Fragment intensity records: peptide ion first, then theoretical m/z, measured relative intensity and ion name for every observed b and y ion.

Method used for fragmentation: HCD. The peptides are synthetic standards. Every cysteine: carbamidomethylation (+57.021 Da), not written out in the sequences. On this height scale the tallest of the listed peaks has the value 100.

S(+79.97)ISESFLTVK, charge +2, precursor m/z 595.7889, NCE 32
910.488   100 [y8]
147.113   83 [y1]
694.413   80 [y6]
347.229   44 [y3]
246.181   36 [y2]
823.456   29 [y7]
460.313   15 [y4]
607.381   13 [y5]
281.090   12 [b2]

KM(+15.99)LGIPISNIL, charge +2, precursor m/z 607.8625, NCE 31
559.327   100 [b5]
970.539   81 [b9]
328.694   32 [b6²⁺]
769.464   29 [b7]
656.398   28 [y6]
856.496   16 [b8]
245.186   14 [y2]
542.315   12 [b10²⁺]
280.167   7 [b5²⁺]
446.243   6 [b4]
385.236   5 [b7²⁺]
389.222   5 [b3]
485.773   5 [b9²⁺]
132.102   4 [y1]
428.752   4 [b8²⁺]
1083.623   4 [b10]
276.138   3 [b2]

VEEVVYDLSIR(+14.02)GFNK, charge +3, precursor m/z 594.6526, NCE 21
777.420   100 [y13²⁺]
663.364   32 [y11²⁺]
229.118   28 [b2]
712.898   24 [y12²⁺]
613.830   23 [y10²⁺]
841.941   21 [y14²⁺]
358.161   10 [b3]
457.229   7 [b4]
532.298   3 [y9²⁺]
556.298   3 [b5]
474.785   2 [y8²⁺]

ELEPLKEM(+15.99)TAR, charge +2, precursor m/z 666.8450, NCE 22
481.260   100 [y8²⁺]
961.514   46 [y8]
545.782   31 [y9²⁺]
602.324   21 [y10²⁺]
243.134   17 [b2]
372.177   16 [b3]
623.282   15 [y5]
751.377   9 [y6]
175.119   5 [y1]
1090.556   5 [y9]
494.239   4 [y4]
582.313   3 [b5]
839.451   3 [b7]
864.461   3 [y7]
246.156   2 [y2]

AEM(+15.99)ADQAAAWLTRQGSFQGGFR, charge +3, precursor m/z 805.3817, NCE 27
1034.011   100 [y19²⁺]
998.493   77 [y18²⁺]
841.432   72 [y15²⁺]
940.979   65 [y17²⁺]
876.950   64 [y16²⁺]
805.913   45 [y14²⁺]
1107.529   35 [y20²⁺]
770.394   32 [y13²⁺]
677.355   28 [y12²⁺]
348.122   19 [b3]
201.087   16 [b2]
620.813   13 [y11²⁺]
175.119   9 [y1]
534.186   9 [b5]
419.159   5 [b4]
662.245   5 [b6]
983.469   5 [y9]
570.289   4 [y10²⁺]
711.357   4 [y6]
855.411   4 [y8]
798.389   3 [y7]

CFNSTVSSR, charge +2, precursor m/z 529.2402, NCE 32
750.374   100 [y7]
636.331   39 [y6]
349.183   19 [y3]
549.299   19 [y5]
308.106   18 [b2]
175.119   17 [y1]
448.251   17 [y4]
897.442   16 [y8]
422.149   9 [b3]
262.151   5 [y2]

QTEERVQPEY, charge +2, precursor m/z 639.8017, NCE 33
408.177   100 [y3]
871.427   70 [b7]
1049.490   36 [y8]
182.081   28 [y1]
743.368   25 [b6]
1150.537   15 [y9]
920.447   14 [y7]
311.124   10 [y2]
549.265   10 [b9²⁺]
644.300   9 [b5]
230.114   8 [b2]
791.405   8 [y6]
1097.522   7 [b9]
372.188   3 [b6²⁺]
436.217   3 [b7²⁺]
359.156   1 [b3]
484.743   1 [b8²⁺]
536.235   1 [y4]

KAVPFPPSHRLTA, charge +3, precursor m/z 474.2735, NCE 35
439.746   100 [y8²⁺]
781.432   89 [y7]
543.329   56 [b5]
878.484   32 [y8]
391.219   24 [y7²⁺]
684.379   22 [y6]
299.208   19 [b3]
396.261   19 [b4]
597.347   11 [y5]
200.139   5 [b2]
460.288   4 [y4]
561.806   4 [y10²⁺]
1025.553   3 [y9]
191.103   2 [y2]
299.177   2 [y5²⁺]
342.693   2 [y6²⁺]
513.280   2 [y9²⁺]
1122.605   2 [y10]
640.382   1 [b6]

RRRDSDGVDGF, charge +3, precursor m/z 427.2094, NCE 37
166.086   100 [y1]
422.213   60 [b7²⁺]
393.702   30 [b6²⁺]
223.108   24 [y2]
471.747   17 [b8²⁺]
235.159   14 [b3²⁺]
529.260   12 [b9²⁺]
336.188   10 [b5²⁺]
557.771   10 [b10²⁺]
292.672   6 [b4²⁺]
313.210   5 [b2]
157.108   2 [b2²⁺]
469.311   2 [b3]
338.135   1 [y3]

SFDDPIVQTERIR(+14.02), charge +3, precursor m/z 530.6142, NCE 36
563.341   100 [y9²⁺]
678.367   27 [y11²⁺]
620.854   13 [y10²⁺]
189.135   8 [y1]
235.108   7 [b2]
458.272   5 [y7²⁺]
514.814   4 [y8²⁺]
350.135   3 [b3]
408.738   2 [y6²⁺]
816.469   2 [y6]
915.537   2 [y7]
302.219   1 [y2]
458.320   1 [y3]
688.410   1 [y5]
751.902   1 [y12²⁺]

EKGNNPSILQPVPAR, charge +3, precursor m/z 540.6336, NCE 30
539.330   100 [y5]
840.421   18 [b8]
343.209   17 [y3]
667.389   10 [y6]
780.473   9 [y7]
270.169   7 [y5²⁺]
727.337   7 [b7]
953.505   7 [b9]
175.119   4 [y1]
543.252   4 [b5]
442.277   3 [y4]
1081.564   3 [b10]
364.172   2 [b7²⁺]
420.714   2 [b8²⁺]
477.256   2 [b9²⁺]
893.557   2 [y8]
172.108   1 [y3²⁺]

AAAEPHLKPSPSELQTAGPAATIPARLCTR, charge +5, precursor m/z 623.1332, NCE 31
692.380   100 [y13²⁺]
663.869   69 [y12²⁺]
615.343   54 [y11²⁺]
579.824   52 [y10²⁺]
778.907   31 [b15²⁺]
442.915   30 [y12³⁺]
544.306   30 [y9²⁺]
727.898   30 [y14²⁺]
779.413   22 [b24³⁺]
714.878   20 [b14²⁺]
778.422   20 [y15²⁺]
437.240   17 [y7²⁺]
658.336   17 [b13²⁺]
143.081   13 [b2]
829.431   9 [b16²⁺]
214.119   8 [b3]
343.161   7 [b4]
690.357   7 [b7]
842.452   6 [y16²⁺]
175.119   5 [y1]
493.782   5 [y8²⁺]
893.460   5 [b18²⁺]
519.607   3 [b15³⁺]
549.281   3 [y4]
577.273   3 [b6]
765.402   3 [y22³⁺]
818.452   3 [b8]
864.949   3 [b17²⁺]
1002.537   3 [b10]
1087.604   3 [y9]
461.922   2 [y13³⁺]
550.298   2 [b11²⁺]
593.814   2 [b12²⁺]
628.327   2 [b19³⁺]
709.367   2 [b22³⁺]
873.472   2 [y7]
1315.664   2 [b13]
476.921   1 [b14³⁺]

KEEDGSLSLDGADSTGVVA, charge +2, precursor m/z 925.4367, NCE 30
189.123   100 [y2]
759.352   85 [b7]
1074.495   60 [b10]
959.468   50 [b9]
659.294   45 [b13²⁺]
846.384   45 [b8]
559.236   43 [b5]
646.268   36 [b6]
1317.580   36 [b13]
502.214   35 [b4]
702.810   32 [b14²⁺]
1202.554   30 [b12]
831.379   25 [b17²⁺]
258.145   24 [b2]
781.844   20 [b16²⁺]
1131.516   18 [b11]
601.780   17 [b12²⁺]
566.262   12 [b11²⁺]